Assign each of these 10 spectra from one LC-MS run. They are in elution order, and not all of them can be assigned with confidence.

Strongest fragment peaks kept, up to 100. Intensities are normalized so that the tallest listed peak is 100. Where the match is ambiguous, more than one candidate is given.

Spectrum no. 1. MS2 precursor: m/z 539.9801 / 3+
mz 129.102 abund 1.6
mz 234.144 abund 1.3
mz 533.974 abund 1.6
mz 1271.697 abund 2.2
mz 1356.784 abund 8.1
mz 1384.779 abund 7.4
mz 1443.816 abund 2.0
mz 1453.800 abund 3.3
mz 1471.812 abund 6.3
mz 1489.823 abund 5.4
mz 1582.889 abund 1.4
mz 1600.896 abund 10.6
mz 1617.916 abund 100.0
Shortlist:
1. SLRSLKMQRNGISK [0.60]
Labelled peaks: 1617.92 precursor, 1356.78 a12, 1384.78 b12, 1471.81 b13, 1453.80 b13-H2O, 1271.70 b11, 1443.82 a13, 533.97 precursor-H2O^3, 129.10 y1-H2O, 234.14 y2

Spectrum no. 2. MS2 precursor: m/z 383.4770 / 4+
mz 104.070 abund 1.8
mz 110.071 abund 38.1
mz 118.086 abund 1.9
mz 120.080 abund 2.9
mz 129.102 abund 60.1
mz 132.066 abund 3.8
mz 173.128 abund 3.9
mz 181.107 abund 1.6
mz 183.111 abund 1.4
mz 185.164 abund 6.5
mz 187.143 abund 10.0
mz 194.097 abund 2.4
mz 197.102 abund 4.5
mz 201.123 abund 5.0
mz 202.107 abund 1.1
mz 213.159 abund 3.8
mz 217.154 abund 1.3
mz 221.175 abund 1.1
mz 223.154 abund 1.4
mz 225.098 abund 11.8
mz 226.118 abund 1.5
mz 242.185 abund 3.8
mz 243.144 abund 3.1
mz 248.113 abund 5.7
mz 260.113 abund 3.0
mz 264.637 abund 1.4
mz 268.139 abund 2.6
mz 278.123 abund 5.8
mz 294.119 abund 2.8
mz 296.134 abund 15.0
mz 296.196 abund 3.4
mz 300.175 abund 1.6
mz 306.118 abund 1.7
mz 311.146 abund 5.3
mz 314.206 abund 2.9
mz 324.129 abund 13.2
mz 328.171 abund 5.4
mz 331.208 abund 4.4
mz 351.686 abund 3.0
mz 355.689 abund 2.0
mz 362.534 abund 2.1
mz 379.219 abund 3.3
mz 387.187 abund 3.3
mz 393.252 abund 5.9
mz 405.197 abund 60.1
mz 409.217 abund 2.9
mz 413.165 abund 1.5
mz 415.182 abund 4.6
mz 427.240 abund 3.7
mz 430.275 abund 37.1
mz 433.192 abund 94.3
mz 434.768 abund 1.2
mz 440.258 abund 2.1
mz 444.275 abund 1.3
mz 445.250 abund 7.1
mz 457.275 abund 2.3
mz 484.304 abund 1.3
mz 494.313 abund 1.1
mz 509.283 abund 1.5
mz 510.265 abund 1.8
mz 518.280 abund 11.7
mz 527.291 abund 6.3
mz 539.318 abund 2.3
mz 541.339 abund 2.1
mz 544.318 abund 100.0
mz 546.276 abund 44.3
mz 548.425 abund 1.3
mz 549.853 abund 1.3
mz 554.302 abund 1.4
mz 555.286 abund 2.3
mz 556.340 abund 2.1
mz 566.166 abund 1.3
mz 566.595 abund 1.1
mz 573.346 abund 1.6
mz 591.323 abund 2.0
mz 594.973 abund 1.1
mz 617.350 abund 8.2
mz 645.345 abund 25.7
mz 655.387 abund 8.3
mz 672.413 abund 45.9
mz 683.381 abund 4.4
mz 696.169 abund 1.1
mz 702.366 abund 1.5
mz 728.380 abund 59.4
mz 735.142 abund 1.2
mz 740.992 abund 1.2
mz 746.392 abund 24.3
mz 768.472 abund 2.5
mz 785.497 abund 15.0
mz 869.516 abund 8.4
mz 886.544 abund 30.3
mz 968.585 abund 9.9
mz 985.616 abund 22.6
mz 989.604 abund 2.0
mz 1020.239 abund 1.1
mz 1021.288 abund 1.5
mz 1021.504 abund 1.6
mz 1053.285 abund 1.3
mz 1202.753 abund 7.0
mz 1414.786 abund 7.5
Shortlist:
1. HSAHIVTLKNGRVV [0.99]
Labelled peaks: 544.32 y5, 433.19 b4, 405.20 a4, 728.38 b7-H2O, 672.41 y6, 546.28 b5, 110.07 imm(H), 430.28 y4, 886.54 y8, 645.35 b6, 746.39 b7, 985.62 y9, 785.50 y7, 296.13 b3, 225.10 b2, 518.28 a5, 968.59 y9-NH3, 869.52 y8-NH3, 655.39 y6-NH3, 617.35 a6, 185.16 internal-IV-CO, 527.29 y5-NH3, 393.25 y7^2, 278.12 b3-H2O, 328.17 internal-NGR, 201.12 internal-VT, 415.18 b4-H2O, 197.10 a2, 173.13 internal-VT-CO, 242.19 internal-LK, 213.16 internal-IV, 427.24 internal-NGRV, 296.20 internal-IVT-H2O, 379.22 precursor-NH3^4, 243.14 internal-KN, 314.21 internal-IVT, 409.22 internal-SAHI, 268.14 a3, 768.47 y7-NH3, 457.28 internal-TLKN, 541.34 y10-NH3^2, 118.09 y1, 183.11 internal-VT-H2O, 264.64 b5-H2O^2, 549.85 y10^2, 484.30 y9-H2O^2, 217.15 y2, 434.77 y8-H2O^2

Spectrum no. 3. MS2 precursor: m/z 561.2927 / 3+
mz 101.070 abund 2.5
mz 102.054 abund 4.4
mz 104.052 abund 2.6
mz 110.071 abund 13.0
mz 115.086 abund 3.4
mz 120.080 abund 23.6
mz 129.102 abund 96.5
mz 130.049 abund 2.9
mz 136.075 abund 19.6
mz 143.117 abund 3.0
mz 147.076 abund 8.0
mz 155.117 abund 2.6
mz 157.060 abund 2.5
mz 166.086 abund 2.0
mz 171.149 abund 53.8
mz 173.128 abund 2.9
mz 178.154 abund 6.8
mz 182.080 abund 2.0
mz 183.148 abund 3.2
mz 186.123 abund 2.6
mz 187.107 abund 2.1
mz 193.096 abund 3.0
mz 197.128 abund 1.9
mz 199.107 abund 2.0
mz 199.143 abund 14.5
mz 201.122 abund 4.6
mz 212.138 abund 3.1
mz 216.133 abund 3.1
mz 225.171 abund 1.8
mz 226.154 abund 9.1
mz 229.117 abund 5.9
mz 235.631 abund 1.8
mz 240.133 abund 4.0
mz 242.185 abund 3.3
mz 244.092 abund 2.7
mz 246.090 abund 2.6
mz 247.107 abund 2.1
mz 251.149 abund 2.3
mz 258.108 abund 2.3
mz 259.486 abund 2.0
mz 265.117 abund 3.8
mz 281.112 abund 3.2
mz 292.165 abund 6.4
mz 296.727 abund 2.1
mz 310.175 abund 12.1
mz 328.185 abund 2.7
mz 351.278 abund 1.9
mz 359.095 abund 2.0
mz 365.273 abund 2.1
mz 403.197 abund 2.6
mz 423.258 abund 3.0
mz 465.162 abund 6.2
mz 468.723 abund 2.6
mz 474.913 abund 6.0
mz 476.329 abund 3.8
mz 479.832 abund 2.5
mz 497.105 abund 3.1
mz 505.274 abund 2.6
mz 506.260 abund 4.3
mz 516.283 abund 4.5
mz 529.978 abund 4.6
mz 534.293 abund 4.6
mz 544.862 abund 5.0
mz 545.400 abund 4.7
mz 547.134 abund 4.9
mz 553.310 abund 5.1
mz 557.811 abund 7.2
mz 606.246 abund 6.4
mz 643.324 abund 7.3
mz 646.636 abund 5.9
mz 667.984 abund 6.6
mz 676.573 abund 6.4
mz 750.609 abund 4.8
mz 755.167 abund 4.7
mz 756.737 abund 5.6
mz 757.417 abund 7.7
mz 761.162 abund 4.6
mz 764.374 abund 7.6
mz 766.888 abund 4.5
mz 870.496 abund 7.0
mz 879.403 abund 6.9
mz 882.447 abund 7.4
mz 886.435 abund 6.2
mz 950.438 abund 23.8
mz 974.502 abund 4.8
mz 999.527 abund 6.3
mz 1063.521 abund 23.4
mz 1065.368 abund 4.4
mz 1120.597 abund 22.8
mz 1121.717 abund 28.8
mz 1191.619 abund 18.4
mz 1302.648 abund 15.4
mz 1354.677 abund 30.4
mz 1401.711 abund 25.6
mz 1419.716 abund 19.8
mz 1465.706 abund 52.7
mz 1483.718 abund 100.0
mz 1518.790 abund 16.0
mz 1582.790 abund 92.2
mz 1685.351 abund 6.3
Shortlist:
1. VVEYKIADM(+15.99)GHLKY [0.99]
Labelled peaks: 1483.72 y12, 1582.79 y13, 171.15 a2, 1465.71 y12-H2O, 1354.68 y11, 950.44 y8, 1063.52 y9, 1419.72 y12-CH4SO, 136.08 imm(Y), 1191.62 y10, 1518.79 y13-CH4SO, 199.14 b2, 110.07 imm(H), 310.18 y2, 147.08 y2-NH3^2, 764.37 y6, 879.40 y7, 292.17 y2-H2O, 999.53 y9-CH4SO, 886.44 y8-CH4SO, 229.12 internal-VE, 534.29 internal-EYKI, 201.12 internal-VE-CO, 102.05 imm(E), 242.19 internal-KI, 423.26 y3, 328.19 b3, 104.05 imm(M), 251.15 internal-HL, 182.08 y1

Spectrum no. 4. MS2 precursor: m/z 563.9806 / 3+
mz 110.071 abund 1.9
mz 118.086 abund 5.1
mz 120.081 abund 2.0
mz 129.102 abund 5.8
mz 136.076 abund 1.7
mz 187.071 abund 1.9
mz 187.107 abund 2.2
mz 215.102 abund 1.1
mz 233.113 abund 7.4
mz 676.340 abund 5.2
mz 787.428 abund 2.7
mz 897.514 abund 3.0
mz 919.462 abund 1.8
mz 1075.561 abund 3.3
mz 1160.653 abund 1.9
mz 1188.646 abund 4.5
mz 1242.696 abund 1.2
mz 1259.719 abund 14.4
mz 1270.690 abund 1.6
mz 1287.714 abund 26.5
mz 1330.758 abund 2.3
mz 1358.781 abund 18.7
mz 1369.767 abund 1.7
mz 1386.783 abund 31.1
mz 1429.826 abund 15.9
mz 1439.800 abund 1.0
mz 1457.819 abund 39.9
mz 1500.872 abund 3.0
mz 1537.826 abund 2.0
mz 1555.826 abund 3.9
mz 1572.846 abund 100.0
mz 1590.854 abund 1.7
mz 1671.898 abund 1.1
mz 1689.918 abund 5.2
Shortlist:
1. GRFTVDKDRLVVADV [0.99]
Labelled peaks: 1572.85 b14, 1457.82 b13, 1386.78 b12, 1287.71 b11, 1358.78 a12, 1429.83 a13, 1259.72 a11, 233.11 y2, 1689.92 precursor, 676.34 b6, 118.09 y1, 1188.65 b10, 1555.83 b14-NH3, 1075.56 b9, 120.08 imm(F), 1160.65 a10, 187.07 internal-AD, 919.46 b8, 1369.77 b12-NH3, 1270.69 b11-NH3, 215.10 y2-H2O, 1439.80 b13-H2O

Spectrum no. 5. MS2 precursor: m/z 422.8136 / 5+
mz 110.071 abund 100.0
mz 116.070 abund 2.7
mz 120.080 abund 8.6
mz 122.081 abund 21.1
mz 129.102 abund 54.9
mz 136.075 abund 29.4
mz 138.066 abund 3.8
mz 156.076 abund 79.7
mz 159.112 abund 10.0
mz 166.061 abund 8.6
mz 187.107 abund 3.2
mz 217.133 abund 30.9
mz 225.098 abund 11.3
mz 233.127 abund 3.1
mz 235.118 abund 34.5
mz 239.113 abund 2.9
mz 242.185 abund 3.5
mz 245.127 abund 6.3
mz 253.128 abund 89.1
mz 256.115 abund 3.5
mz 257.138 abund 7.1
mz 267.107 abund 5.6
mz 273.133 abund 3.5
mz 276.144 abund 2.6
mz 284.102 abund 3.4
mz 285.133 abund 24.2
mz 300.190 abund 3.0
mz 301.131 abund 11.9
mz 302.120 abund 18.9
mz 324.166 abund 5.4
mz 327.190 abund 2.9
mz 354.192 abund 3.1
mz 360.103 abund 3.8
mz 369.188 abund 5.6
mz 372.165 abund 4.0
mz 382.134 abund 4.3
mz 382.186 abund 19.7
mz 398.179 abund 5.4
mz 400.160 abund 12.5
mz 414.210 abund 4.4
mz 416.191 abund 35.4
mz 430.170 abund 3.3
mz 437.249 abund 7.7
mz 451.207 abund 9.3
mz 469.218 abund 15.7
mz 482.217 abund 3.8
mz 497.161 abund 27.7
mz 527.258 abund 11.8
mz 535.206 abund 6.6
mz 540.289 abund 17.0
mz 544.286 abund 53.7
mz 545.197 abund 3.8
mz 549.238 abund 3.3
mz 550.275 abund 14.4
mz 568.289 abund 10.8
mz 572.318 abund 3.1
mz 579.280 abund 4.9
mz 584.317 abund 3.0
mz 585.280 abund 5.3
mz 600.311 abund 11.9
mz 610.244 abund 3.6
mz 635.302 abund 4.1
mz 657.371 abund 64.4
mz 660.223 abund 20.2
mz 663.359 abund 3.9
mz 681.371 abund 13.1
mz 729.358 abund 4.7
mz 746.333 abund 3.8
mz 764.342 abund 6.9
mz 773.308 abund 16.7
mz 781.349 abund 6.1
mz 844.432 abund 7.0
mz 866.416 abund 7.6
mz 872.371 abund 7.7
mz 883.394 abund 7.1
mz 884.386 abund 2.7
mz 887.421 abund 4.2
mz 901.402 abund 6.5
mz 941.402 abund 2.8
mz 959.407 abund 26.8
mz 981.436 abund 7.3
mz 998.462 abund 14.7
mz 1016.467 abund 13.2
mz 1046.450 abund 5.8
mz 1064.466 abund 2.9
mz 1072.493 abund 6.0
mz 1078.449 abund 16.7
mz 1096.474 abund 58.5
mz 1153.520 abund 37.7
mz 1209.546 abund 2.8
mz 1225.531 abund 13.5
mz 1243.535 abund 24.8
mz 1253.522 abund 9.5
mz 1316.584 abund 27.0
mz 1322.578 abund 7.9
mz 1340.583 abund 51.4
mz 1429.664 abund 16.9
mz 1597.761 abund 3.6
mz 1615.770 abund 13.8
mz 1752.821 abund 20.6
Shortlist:
1. LPFHSVIYHEDDIKYPH [0.99]
Labelled peaks: 110.07 imm(H), 253.13 y2, 156.08 y1, 657.37 y5, 544.29 y4, 1153.52 y9, 416.19 y3, 235.12 y2-H2O, 217.13 internal-PF-CO, 136.08 imm(Y), 497.16 internal-HEDD, 1316.58 y10, 285.13 internal-FH, 1752.82 y14, 382.19 internal-PFH, 1429.66 y11, 469.22 internal-PFHS, 998.46 y8-H2O, 1615.77 y13, 1016.47 y8, 681.37 b6, 301.13 internal-YH, 527.26 y4-NH3, 225.10 internal-HS, 568.29 internal-PFHSV, 159.11 internal-SV-CO, 120.08 imm(F), 437.25 internal-HSVI, 257.14 internal-FH-CO, 245.13 internal-PF, 267.11 internal-HE, 398.18 y3-H2O, 324.17 internal-HSV, 414.21 internal-IYH, 382.13 internal-HED, 887.42 y7, 372.17 internal-FHS, 663.36 b6-H2O, 360.10 internal-EDD, 545.20 internal-YHED, 138.07 y1-H2O, 1597.76 y13-H2O, 242.19 internal-IK, 273.13 internal-YH-CO, 430.17 internal-YHE, 187.11 internal-SV, 300.19 internal-SVI, 239.11 internal-HE-CO

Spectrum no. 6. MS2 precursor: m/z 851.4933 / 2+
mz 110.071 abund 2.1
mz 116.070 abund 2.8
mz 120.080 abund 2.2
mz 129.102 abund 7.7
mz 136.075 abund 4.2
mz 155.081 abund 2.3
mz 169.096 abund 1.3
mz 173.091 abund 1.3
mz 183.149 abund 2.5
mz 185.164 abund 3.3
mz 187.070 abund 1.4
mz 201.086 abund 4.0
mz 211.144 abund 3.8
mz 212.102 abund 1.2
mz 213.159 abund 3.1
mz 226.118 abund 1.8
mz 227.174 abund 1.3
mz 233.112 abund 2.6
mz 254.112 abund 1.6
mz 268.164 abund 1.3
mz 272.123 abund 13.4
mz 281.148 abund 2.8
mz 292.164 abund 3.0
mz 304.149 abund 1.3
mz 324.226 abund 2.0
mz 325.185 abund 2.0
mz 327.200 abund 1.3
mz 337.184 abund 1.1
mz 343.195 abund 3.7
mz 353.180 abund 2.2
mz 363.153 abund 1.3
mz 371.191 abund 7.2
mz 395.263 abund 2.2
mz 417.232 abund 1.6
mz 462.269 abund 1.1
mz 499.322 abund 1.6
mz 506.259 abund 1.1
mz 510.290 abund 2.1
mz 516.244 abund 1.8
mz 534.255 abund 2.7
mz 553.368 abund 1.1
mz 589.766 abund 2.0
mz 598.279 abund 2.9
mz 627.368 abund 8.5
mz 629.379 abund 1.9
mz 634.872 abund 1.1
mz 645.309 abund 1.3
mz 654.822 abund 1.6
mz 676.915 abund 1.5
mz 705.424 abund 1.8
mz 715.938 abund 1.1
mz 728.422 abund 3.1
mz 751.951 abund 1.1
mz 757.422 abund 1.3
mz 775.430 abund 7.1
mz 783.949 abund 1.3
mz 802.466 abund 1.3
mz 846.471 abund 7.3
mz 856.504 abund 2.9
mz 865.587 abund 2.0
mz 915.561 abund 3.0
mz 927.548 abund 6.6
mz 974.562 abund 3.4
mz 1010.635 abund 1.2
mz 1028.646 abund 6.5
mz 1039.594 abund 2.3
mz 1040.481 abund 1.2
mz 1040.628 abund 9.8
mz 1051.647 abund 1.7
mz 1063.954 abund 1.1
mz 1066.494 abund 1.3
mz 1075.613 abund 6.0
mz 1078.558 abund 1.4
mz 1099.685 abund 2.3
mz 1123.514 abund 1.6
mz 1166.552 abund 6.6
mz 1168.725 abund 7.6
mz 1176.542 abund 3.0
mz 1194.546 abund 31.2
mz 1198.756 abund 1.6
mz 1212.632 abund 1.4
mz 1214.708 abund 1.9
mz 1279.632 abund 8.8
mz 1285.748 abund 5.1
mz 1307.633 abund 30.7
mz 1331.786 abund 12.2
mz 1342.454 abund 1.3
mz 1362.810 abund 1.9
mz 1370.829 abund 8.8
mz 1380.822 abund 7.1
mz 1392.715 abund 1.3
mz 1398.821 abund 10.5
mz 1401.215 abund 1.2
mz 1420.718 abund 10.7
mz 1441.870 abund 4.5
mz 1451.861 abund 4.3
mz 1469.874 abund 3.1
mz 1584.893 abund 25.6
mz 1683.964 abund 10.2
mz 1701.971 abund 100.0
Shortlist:
1. EAAVYKLAKTPLIADV [0.99]
Labelled peaks: 1701.97 precursor, 1584.89 b15, 272.12 b3, 1331.79 y12, 1398.82 b13, 1040.63 y10, 1370.83 a13, 627.37 y6, 1168.73 y11, 846.47 b8, 371.19 b4, 775.43 b7, 1380.82 b13-H2O, 927.55 y9, 1075.61 b10, 1285.75 b12, 1441.87 a14, 1451.86 b14-H2O, 136.08 imm(Y), 201.09 b2, 343.20 a4, 974.56 b9, 1469.87 b14, 728.42 y7, 856.50 y8, 534.26 b5, 233.11 y2, 395.26 internal-PLIA, 353.18 b4-H2O, 510.29 internal-PLIAD, 324.23 internal-PLI, 516.24 b5-H2O, 254.11 b3-H2O, 417.23 y4, 304.15 y3, 757.42 b7-H2O, 173.09 a2, 327.20 internal-KTP, 783.95 b15-H2O^2, 462.27 internal-AVYK, 506.26 a5
Probable second peptide in the scan: GPIYYRDSNGAILVY (2+, m/z 850.94): 155.08 b2, 268.16 b3, 281.15 y2, 1066.49 b9, 1123.51 b10, 1194.55 b11, 1307.63 b12, 1420.72 b13

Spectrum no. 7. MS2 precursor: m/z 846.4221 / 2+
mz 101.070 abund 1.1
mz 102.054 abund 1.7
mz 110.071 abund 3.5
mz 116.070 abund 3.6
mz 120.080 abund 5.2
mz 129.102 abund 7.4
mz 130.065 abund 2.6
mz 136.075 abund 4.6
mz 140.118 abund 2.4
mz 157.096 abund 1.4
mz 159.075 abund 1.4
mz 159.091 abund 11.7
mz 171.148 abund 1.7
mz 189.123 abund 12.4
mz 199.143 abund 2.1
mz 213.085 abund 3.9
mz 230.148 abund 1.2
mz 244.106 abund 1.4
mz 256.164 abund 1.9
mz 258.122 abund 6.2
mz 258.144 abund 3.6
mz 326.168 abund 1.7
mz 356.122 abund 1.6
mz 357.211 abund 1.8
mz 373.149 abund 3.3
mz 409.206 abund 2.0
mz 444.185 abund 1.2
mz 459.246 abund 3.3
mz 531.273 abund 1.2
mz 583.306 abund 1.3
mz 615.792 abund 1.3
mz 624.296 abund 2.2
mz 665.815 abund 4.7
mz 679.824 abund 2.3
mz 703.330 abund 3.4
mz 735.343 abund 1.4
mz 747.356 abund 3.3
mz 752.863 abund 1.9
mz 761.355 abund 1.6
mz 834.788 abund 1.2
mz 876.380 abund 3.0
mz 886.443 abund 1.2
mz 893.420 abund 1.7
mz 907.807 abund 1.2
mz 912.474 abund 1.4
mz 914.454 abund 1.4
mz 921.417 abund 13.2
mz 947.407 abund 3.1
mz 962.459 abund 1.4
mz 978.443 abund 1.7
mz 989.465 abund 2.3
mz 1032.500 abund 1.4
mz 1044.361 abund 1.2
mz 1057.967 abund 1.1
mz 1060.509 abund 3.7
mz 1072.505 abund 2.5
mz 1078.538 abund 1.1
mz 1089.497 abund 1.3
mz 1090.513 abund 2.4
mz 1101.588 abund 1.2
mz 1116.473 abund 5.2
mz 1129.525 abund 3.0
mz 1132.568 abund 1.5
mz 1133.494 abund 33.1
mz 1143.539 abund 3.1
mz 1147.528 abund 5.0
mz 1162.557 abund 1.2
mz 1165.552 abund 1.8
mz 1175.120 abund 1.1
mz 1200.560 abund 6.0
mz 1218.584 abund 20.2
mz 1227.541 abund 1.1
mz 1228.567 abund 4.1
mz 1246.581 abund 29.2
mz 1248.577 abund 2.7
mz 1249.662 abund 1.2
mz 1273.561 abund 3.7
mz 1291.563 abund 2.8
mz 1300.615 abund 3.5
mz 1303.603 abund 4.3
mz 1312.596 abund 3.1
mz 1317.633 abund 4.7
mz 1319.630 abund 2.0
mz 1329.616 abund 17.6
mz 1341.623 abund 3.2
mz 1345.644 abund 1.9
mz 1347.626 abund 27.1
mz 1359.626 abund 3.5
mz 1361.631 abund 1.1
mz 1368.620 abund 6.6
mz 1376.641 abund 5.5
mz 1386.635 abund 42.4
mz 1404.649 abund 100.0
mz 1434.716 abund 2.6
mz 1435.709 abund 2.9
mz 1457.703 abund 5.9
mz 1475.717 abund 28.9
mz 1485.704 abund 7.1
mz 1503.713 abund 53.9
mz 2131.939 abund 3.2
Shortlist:
1. WADAFRSSPDLTGVVA [0.99]
Labelled peaks: 1404.65 b13, 1503.71 b14, 1386.64 b13-H2O, 1133.49 b10, 1246.58 b11, 1475.72 a14, 1347.63 b12, 1218.58 a11, 1329.62 b12-H2O, 921.42 b8, 189.12 y2, 159.09 imm(W), 129.10 internal-GV-CO, 1485.70 b14-H2O, 258.12 b2, 120.08 imm(F), 1116.47 b10-NH3, 1228.57 b11-H2O, 213.09 internal-PD, 258.14 internal-TGV, 747.36 b6, 373.15 b3, 1435.71 y14 13C, 1434.72 y14, 199.14 internal-VV, 1319.63 a12, 256.16 internal-GVV, 357.21 internal-TGVV, 893.42 a8, 171.15 internal-VV-CO, 326.17 internal-PDL, 157.10 internal-GV, 159.08 internal-TG, 583.31 internal-PDLTGV, 1101.59 y11, 444.19 b4

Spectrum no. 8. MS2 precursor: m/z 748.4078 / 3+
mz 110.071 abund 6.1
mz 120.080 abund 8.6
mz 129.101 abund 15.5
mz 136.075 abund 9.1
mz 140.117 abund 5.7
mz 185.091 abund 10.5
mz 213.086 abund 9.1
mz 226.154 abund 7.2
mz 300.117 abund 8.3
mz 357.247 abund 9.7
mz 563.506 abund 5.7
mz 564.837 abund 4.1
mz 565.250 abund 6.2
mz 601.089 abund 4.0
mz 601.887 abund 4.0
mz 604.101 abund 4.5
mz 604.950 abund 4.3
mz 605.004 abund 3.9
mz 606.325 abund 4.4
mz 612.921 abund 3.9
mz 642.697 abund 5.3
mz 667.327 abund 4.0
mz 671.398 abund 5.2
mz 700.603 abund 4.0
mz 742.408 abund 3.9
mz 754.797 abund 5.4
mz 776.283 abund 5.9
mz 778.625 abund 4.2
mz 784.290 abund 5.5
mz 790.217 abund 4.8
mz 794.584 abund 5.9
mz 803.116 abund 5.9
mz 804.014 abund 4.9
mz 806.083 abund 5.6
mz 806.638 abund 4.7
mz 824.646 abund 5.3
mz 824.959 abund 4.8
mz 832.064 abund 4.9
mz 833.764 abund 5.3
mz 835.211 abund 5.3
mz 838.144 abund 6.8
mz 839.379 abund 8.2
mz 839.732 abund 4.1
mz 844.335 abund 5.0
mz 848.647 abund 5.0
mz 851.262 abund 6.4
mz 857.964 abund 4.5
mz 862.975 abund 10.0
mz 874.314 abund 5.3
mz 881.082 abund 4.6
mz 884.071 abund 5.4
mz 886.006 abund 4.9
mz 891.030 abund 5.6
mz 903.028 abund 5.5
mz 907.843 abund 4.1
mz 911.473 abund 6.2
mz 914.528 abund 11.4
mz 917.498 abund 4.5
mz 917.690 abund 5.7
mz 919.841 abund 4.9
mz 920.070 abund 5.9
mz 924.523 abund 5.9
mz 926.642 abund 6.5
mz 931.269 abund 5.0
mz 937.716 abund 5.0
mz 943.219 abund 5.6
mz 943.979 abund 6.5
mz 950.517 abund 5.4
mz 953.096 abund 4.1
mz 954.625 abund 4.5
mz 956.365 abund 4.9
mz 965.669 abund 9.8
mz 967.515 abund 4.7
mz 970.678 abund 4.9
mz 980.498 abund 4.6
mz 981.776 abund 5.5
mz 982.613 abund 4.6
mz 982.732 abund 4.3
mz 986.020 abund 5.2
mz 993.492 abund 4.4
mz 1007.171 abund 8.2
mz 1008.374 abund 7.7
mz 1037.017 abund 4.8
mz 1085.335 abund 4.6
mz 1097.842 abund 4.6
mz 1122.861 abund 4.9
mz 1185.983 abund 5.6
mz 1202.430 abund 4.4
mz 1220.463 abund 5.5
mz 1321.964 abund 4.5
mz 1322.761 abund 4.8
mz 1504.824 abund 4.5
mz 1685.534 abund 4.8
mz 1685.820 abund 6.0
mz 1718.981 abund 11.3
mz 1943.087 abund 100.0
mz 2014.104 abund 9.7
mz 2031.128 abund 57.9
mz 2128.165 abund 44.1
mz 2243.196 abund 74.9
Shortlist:
1. DPSPQTIYKWIKDNISPKL [0.90]
Labelled peaks: 2243.20 precursor, 2031.13 y17, 2128.17 y18, 914.53 y8, 1718.98 y14, 185.09 a2, 2014.10 y17-NH3, 357.25 y3, 136.08 imm(Y), 213.09 b2, 300.12 b3, 943.98 b16^2, 671.40 y6, 1504.82 y12, 742.41 precursor-H2O^3

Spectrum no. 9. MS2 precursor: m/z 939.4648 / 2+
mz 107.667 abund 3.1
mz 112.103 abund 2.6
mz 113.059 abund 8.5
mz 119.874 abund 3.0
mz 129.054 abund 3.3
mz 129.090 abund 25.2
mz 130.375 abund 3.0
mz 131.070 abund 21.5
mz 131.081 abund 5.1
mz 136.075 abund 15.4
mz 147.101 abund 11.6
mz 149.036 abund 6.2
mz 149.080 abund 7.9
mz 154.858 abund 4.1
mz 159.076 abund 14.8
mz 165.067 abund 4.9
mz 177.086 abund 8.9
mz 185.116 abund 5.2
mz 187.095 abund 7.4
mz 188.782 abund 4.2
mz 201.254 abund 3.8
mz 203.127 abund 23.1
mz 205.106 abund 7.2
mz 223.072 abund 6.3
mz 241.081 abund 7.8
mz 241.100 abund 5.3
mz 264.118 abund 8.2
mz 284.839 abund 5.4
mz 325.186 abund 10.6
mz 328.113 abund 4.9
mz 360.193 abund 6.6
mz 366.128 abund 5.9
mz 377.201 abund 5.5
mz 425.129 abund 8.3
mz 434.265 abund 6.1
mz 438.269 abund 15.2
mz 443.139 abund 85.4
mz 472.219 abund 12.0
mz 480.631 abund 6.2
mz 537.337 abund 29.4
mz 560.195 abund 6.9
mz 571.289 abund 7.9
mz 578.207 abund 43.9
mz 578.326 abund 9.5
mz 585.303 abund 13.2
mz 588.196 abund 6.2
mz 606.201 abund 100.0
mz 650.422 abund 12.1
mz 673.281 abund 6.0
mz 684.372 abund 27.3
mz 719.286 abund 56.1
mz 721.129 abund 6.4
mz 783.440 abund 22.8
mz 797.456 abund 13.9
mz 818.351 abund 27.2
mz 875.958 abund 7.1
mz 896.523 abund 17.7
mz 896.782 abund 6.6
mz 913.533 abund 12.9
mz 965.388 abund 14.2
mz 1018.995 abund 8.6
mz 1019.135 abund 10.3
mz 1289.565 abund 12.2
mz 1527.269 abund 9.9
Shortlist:
1. (-17.03)-QESDYIVM(+15.99)PNILVLSAS [0.99]
Labelled peaks: 606.20 b5, 443.14 b4, 719.29 b6, 578.21 a5, 537.34 internal-PNILV, 818.35 b7, 136.08 imm(Y), 438.27 internal-PNIL, 159.08 y2-H2O, 965.39 b8, 913.53 y9, 1289.57 b11, 650.42 internal-PNILVL, 472.22 internal-M(+15.99)PNI, 325.19 internal-PNI, 177.09 y2, 425.13 b4-H2O, 264.12 y3, 241.08 b2, 360.19 internal-IVM(+15.99), 223.07 b2-H2O, 588.20 b5-H2O, 366.13 internal-SDY, 377.20 y4, 328.11 b3

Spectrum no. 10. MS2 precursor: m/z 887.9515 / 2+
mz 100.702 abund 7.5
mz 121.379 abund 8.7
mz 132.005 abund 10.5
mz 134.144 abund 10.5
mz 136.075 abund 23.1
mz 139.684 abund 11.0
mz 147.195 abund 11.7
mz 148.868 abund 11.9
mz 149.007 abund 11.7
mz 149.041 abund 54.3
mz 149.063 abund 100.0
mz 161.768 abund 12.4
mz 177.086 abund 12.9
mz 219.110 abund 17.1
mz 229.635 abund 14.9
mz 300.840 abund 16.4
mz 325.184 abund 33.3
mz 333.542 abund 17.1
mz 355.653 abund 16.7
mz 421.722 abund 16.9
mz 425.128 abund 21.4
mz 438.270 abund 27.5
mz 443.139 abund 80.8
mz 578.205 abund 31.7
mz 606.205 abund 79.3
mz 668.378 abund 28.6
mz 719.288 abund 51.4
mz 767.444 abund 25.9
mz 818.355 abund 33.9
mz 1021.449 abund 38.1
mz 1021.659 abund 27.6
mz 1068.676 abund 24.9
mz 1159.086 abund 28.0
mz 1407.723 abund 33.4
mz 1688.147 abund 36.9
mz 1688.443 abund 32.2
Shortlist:
1. (-17.03)-QESDYIVMPNILVLSA [0.90]
Labelled peaks: 443.14 b4, 606.21 b5, 719.29 b6, 818.36 b7, 325.18 internal-PNI, 578.21 a5, 438.27 internal-PNIL, 136.08 imm(Y), 425.13 b4-H2O, 177.09 y2

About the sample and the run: The sample comes from Bos taurus. Immunopeptidomics of Theileria parva-infected bovine lymphocyte cell lines with defined BoLA genotypes, to identify parasite peptides presented by BoLA-I and BoLA-DR as candidate T-cell antigens. These runs hold BoLA-DR (ILA-21) eluted peptides from individual cell lines, split into pooled odd and even HPLC fractions. Cell lysis, BoLA-I depletion then BoLA-DR immunoaffinity capture (ILA-21), acid elution, RP-HPLC fractionation with odd/even pooling; nanoLC-MS/MS on PepMap C18, HCD top20 on Orbitrap Fusion Lumos or Q Exactive HF-X. Which protease was used? None; the peptides were measured undigested.